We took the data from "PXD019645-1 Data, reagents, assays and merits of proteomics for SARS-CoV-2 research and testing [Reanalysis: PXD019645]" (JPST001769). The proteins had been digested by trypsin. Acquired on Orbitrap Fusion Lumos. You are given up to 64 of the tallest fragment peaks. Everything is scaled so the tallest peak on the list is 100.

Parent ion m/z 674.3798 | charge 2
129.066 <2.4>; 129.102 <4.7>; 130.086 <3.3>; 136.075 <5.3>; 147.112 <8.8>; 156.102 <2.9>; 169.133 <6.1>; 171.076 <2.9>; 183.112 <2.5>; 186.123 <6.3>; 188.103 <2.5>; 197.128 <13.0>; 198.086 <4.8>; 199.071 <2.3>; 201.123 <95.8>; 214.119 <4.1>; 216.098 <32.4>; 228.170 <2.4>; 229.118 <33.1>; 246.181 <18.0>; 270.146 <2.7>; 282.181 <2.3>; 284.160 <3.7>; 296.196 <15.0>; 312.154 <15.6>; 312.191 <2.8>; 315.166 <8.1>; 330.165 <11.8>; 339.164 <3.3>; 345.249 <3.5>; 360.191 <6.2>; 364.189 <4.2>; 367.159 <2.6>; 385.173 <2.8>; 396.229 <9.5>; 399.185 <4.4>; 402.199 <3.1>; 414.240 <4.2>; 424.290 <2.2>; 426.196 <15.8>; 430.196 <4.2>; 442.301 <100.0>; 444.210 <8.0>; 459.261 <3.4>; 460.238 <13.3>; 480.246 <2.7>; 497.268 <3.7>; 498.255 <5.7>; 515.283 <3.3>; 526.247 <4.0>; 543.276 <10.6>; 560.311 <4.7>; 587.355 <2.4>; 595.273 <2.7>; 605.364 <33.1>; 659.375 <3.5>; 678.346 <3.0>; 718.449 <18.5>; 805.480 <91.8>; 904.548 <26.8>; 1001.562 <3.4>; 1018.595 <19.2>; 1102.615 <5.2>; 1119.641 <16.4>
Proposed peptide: DITNVSLYPVVK, probability 0.99
PTMs: none
Chemical formula: C62H102N14O19
Share of listed intensity explained: 87%
Cleavages seen: 10 of 11
Neutral mass: 1346.745 Da
What each peak is: y1-H2O+ 129.102, y1-NH3+ 130.086, immonium Y 136.075, y1+ 147.112, internal-PV-CO 169.133, internal-NV-CO 186.123, internal-TN-CO 188.103, internal-PV 197.128, internal-TN-H2O 198.086, a2+ 201.123, internal-NV 214.119, internal-TN 216.098, y2-H2O+ 228.170, b2+ 229.118, y2+ 246.181, internal-PVV 296.196, b3-H2O+ 312.154, internal-TNV 315.166, b3+ 330.165, y3+ 345.249, internal-YPV 360.191, internal-SLY 364.189, internal-TNVS 402.199, y4-H2O+ 424.290, b4-H2O+ 426.196, y4+ 442.301, b4+ 444.210, internal-YPVV 459.261, a5+ 515.283, b5-NH3+ 526.247, b5+ 543.276, y5+ 605.364, y6+ 718.449, y7+ 805.480, y8+ 904.548, y9-NH3+ 1001.562, y9+ 1018.595, y10-NH3+ 1102.615, y10+ 1119.641